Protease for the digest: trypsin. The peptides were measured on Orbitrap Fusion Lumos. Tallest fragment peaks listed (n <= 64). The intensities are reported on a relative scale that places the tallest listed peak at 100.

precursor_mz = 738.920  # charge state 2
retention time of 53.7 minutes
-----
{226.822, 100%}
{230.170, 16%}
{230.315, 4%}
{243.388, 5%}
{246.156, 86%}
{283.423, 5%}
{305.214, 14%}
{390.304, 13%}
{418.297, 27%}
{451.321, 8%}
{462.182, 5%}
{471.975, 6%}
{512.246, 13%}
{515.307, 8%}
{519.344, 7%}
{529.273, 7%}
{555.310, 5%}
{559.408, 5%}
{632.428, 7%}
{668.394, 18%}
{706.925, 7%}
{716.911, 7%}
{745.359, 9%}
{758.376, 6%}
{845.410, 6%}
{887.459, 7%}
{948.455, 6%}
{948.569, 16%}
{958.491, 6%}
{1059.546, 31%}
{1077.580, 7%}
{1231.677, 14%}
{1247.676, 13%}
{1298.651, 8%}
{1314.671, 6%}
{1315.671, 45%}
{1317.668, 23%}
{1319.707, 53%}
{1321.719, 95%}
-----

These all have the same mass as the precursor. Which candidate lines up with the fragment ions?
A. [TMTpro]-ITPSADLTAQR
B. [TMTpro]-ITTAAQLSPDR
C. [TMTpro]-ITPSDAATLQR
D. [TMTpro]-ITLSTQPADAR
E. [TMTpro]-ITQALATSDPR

D

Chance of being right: 99%
Interpreted peaks: y2 246.16; intact tag 305.21; a1 390.30; b1 418.30; y5-NH3 512.25; b2 519.34; y5 529.27; b3 632.43; y7 758.38; y8 845.41; b6 948.57; y9 958.49; y10 1059.55; b9 1231.68